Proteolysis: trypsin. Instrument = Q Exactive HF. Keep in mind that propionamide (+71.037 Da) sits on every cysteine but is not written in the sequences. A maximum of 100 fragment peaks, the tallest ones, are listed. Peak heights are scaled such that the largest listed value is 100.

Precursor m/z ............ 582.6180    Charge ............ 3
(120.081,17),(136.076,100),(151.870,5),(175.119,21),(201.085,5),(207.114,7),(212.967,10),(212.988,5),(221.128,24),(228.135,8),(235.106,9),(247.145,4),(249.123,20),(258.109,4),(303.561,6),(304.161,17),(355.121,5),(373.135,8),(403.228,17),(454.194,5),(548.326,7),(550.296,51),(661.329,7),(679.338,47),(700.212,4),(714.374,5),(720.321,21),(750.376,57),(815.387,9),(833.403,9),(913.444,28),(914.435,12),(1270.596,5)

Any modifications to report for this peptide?
Modifications to report: none.

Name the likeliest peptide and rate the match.
TFVQEDIYAEFVER
Posterior probability: 99%

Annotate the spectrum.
{"immonium F": 120.081, "immonium Y": 136.076, "y1+": 175.119, "int. AE": 201.085, "int. YA-CO": 207.114, "a2+": 221.128, "int. VQ": 228.135, "int. YA": 235.106, "int. FV": 247.145, "b2+": 249.123, "int. QE": 258.109, "y2+": 304.161, "int. QED-H2O": 355.121, "int. QED": 373.135, "y3+": 403.228, "y4+": 550.296, "y5-H2O+": 661.329, "y5+": 679.338, "b6+": 720.321, "y6+": 750.376, "b7-H2O+": 815.387, "b7+": 833.403, "y7+": 913.444, "y10+": 1270.596}

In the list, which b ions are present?
b2, b6 and b7.

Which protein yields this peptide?
Aldehyde dehydrogenase, mitochondrial (ALDH2, P20000), residues 328 to 341.